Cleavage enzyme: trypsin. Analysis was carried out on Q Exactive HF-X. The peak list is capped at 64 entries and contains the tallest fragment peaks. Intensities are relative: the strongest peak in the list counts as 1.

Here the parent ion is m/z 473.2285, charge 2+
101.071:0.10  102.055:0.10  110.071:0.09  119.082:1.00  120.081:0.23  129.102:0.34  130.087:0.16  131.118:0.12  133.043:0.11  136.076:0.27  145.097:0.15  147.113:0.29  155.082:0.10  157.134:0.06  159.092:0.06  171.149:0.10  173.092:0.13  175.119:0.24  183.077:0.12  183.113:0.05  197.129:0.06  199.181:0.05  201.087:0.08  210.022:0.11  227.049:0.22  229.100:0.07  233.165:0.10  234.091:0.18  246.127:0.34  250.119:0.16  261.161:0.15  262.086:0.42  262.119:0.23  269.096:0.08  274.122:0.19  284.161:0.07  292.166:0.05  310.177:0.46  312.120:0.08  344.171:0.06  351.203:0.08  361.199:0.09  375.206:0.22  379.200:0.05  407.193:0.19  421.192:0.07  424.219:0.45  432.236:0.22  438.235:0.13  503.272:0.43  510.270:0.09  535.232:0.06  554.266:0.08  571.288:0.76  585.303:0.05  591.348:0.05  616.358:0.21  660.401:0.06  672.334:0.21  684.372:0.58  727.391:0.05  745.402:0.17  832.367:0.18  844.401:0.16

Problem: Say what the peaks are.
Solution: 147.113 is y1 +K, 310.177 is y2 +Y, 424.219 is y3 +N, 571.288 is y4 +F, 684.372 is y5 +L, 844.401 is y6 +C[+57.0215], 262.086 is b2 +TC[+57.0215], 129.102 is y1-H2O, 130.087 is y1-NH3, 292.166 is y2-H2O, 407.193 is y3-NH3, 554.266 is y4-NH3, 234.091 is a2, 375.206 is int. LFN, 421.192 is int. C[+57.0215]LF, 535.232 is int. C[+57.0215]LFN, 120.081 is immonium F, 133.043 is immonium C(cam), 136.076 is immonium Y

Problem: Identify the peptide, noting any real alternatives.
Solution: TC[+57.0215]LFNYK 99%

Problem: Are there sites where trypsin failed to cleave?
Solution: Count: 0.

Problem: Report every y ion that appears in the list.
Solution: y1, y2, y3, y4, y5 and y6.